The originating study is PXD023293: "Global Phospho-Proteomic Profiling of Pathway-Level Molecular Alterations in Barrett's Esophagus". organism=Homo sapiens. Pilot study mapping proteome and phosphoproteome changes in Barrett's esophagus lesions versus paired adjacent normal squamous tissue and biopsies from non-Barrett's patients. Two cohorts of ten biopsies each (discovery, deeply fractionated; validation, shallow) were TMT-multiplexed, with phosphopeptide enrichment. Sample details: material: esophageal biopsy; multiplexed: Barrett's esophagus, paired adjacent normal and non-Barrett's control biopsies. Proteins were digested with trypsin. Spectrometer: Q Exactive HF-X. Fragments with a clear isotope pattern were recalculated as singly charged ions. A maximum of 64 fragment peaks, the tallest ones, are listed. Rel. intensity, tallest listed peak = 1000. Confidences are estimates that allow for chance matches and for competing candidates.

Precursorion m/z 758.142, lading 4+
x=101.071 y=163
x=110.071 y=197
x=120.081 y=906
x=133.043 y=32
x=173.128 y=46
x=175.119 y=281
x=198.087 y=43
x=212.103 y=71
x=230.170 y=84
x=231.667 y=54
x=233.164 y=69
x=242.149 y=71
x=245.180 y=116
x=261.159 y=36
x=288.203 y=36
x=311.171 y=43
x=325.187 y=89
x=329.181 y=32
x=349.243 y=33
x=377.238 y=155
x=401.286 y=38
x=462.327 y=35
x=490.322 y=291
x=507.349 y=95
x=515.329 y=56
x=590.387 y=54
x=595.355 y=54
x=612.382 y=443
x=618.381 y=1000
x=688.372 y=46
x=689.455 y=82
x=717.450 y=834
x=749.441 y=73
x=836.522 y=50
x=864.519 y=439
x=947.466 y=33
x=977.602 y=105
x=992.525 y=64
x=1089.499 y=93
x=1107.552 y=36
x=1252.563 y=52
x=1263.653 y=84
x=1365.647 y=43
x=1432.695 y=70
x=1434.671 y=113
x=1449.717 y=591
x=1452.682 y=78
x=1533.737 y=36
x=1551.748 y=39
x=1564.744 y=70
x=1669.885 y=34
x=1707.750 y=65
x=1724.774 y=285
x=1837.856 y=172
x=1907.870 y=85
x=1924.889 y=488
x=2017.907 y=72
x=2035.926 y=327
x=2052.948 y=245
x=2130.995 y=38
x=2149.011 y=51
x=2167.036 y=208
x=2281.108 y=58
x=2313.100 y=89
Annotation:
y1+: 175.119
y2+: 288.203
y3+: 401.286
y4+: 515.329
y5+: 612.382
y6+: 749.441
y8+: 992.525
y9+: 1107.552
y10+: 1263.653
y12+: 1449.717
y13+: 1564.744
y14+: 1724.774
y15+: 1837.856
y16+: 1924.889
y17+: 2052.948
y19+: 2313.100
b1+: 377.238
b2+: 490.322
b3+: 618.381
b4+: 717.450
b5+: 864.519
b6+: 977.602
b17+: 2281.108
y5-NH3+: 595.355
y12-NH3+: 1432.695
y14-NH3+: 1707.750
y16-NH3+: 1907.870
y17-NH3+: 2035.926
y18-NH3+: 2149.011
a1+: 349.243
a2+: 462.327
a3+: 590.387
a4+: 689.455
a5+: 836.522
int(PN): 212.103
int(FL-CO): 233.164
int(IQ): 242.149
int(FL): 261.159
int(LQS-H2O): 311.171
int(PNL): 325.187
int(LQS): 329.181
immonium Q: 101.071
immonium H: 110.071
immonium F: 120.081
immonium C(cam): 133.043
cleaved tag: 230.170
Potential peptides:
* [+229.1629]-FIQVFLQSIC[+57.0215]DGERDENHPNLIR 0.99
Elemental formula: C130[13C]4H210N37[15N]O40S | Calculated mass: 3028.5392 Da | Intensity explained: 87% | Protein: Glycolipid transfer protein (GLTP, Q9NZD2) | Position in protein: 103-125 | Measured neutral mass: 3028.539 Da | Residues the ladder does not order: G12-E13, E16-N17